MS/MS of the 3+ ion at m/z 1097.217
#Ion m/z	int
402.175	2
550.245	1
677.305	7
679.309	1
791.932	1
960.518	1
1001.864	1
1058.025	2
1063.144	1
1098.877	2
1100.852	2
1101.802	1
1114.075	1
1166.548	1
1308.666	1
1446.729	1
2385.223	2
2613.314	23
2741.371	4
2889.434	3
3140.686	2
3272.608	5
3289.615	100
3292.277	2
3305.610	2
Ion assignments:
402.175	b3+
677.305	b5+
791.932	y15++
960.518	y9+
2385.223	y23+
2613.314	y25+
2741.371	y26+
3289.615	parent+
Leading candidate: C[Carbamidomethyl]QIFQPMAAQQEAFGSVHVLSPPPTQPAPR
Match probability: 60%
Other contenders: something else [40%]
Neutral mass: 3288.629 Da

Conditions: For digestion, trypsin was used. For these measurements the instrument was timsTOF Pro.